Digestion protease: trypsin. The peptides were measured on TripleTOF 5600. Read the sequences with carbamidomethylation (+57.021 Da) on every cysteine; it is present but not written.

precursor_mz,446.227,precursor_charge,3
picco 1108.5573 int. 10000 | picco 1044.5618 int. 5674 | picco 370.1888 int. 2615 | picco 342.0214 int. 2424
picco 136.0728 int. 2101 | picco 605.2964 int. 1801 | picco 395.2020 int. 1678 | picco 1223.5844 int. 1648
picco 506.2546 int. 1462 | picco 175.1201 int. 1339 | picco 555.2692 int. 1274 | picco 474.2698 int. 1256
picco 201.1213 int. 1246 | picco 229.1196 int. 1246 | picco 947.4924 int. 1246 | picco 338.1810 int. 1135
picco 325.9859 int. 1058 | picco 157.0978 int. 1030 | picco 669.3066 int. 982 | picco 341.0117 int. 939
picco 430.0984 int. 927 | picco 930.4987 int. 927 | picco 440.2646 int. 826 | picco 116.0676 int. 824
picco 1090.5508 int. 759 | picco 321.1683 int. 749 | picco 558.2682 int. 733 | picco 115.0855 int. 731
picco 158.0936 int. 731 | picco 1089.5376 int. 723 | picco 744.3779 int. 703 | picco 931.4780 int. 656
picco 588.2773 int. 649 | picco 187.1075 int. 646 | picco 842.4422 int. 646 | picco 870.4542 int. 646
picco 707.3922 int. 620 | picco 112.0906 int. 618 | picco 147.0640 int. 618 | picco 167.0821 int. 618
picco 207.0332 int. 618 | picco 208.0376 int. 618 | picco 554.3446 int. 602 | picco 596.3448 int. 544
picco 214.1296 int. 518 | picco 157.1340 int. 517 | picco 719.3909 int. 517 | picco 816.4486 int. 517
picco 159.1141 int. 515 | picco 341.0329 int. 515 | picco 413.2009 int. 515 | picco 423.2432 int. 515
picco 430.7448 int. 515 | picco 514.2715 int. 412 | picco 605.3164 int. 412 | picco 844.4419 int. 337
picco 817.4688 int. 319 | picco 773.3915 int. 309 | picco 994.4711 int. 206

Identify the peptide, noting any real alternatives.
1) IDPSVRPSM(ox)YR (very strong)

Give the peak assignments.
imm(Y) (136.0728) | y1-NH3 (158.0936) | y1 (175.1201) | a2 (201.1213) | b2 (229.1196) | y2 (338.1810) | y9(3+) (370.1888) | b4-H2O (395.2020) | b4 (413.2009) | internal-PSVR (440.2646) | y8(2+) (506.2546) | y5-CH4SO (605.2964) | y5 (669.3066) | y8-NH3 (994.4711) | y9-CH4SO (1044.5618) | y9-H2O (1090.5508) | y9 (1108.5573) | y10 (1223.5844)